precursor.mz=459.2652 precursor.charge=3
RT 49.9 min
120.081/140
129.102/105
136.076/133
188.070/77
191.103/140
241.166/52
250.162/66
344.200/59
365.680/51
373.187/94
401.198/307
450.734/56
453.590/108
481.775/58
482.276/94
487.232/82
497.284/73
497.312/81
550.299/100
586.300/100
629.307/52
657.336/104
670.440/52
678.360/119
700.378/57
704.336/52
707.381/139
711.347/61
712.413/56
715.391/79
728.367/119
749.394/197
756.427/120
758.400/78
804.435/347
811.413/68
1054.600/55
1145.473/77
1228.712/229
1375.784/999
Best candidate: RTKIQAQIDRF
ID confidence: 0.90
Alternatives: none
Precursor mass error: +0.4 ppm; Explained intensity: 35%; Bonds covered: 4 of 10; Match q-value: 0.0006; Protein's organism: Homo sapiens; Residues the ladder does not order: R1-Q5, I8-D9, R10-F11
What each peak is: 120.081 (Imm-F), 241.166 (b4-H2O 2+), 453.590 (prec-NH3 3+), 550.299 (y4), 678.360 (y5), 749.394 (y6), 1054.600 (b9), 1375.784 (prec)

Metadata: The specimen is from Homo sapiens. The sample: material: primary tumor tissue (colon); clinical group: colorectal adenocarcinoma; extract: HLA class I peptides (W6/32 immunoprecipitation). Digestion: none; peptides measured without protease treatment. Spectra were acquired on Orbitrap Ascend.